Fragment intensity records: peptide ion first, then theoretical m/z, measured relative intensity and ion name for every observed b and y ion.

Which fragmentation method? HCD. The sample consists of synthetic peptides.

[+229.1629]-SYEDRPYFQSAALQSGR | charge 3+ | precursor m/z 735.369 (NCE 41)
175.119 91 y1
232.140 21 y2
317.202 55 b1
319.172 30 y3
440.722 24 b5++
447.231 26 y4
480.266 54 b2
489.248 2 b6++
560.315 26 y5
570.780 16 b7++
609.308 81 b3
614.309 3 y11++
631.352 36 y6
644.314 22 b8++
662.836 2 y12++
702.389 41 y7
708.343 34 b9++
724.335 100 b4
740.886 61 y13++
751.859 68 b10++
787.378 83 b11++
789.421 80 y8
798.400 25 y14++
822.896 68 b12++
862.921 4 y15++
879.438 13 b13++
880.436 6 b5
917.480 51 y9
943.468 7 b14++
944.453 8 y16++
1064.548 46 y10
1227.612 17 y11
1324.664 77 y12
1573.748 6 b11

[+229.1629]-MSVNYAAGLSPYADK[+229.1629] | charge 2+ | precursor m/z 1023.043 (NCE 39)
361.211 30 b1
376.276 100 y1
448.243 44 b2
491.303 14 y2
547.311 31 b3
562.340 20 y3
661.354 52 b4
822.456 54 y5
824.417 43 b5
895.455 35 b6
909.488 29 y6
966.492 27 b7
1022.572 23 y7
1023.513 63 b8
1079.593 18 y8
1136.597 20 b9
1150.631 14 y9
1221.668 17 y10
1223.629 16 b10

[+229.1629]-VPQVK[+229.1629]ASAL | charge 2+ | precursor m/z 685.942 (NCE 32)
329.239 100 b1
505.842 7 b5++
521.827 18 y8++
541.360 7 b6++
584.876 11 b7++
620.395 14 b8++
718.466 7 y5
817.534 4 y6
1042.646 68 y8

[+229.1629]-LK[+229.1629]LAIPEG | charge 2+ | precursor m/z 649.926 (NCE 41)
205.082 3 y2
302.135 22 y3
343.254 6 b1
442.820 100 b4++
499.362 13 b5++
612.410 1 b7++
700.512 21 b2
813.596 26 b3
884.633 30 b4
997.717 4 b5

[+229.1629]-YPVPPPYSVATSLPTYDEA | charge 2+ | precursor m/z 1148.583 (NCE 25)
219.098 1 y2
393.234 7 b1
490.286 2 b2
497.188 5 y4
589.355 85 b3
686.407 2 b4
695.288 100 y6
808.372 17 y7
895.404 2 y8
1043.576 5 b7
1067.489 3 y10
1130.608 4 b8
1229.677 10 b9
1300.714 9 b10
1401.762 7 b11
1488.794 11 b12
1601.878 31 b13
1707.811 11 y16

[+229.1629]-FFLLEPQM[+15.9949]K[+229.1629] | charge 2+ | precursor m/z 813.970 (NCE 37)
374.715 1 y4++
376.276 24 y1
377.239 60 b1
523.311 9 y2
524.307 73 b2
637.391 82 b3
651.370 1 y3
748.422 31 y4
750.475 61 b4
877.465 7 y5
879.518 100 b5
976.570 4 b6
990.549 6 y6
1103.633 3 y7
1104.629 7 b7
1250.702 4 y8

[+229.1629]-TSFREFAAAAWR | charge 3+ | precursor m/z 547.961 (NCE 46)
175.119 100 y1
331.218 19 b1
361.213 12 b4++
418.250 33 b2
425.735 4 b5++
432.235 14 y3
499.269 4 b6++
503.272 15 y4
534.787 15 b7++
565.318 17 b3
570.306 29 b8++
574.310 33 y5
605.825 18 b9++
641.343 4 b10++
645.347 28 y6
792.415 18 y7
921.458 12 y8

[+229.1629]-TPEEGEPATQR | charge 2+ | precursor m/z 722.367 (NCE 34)
175.119 21 y1
303.178 4 y2
331.218 100 b1
557.313 8 b3
572.315 62 y5
686.356 14 b4
701.358 7 y6
743.377 6 b5
758.379 21 y7
872.420 44 b6
887.422 16 y8
1016.464 5 y9
1040.510 10 b8
1113.517 97 y10
1269.616 7 b10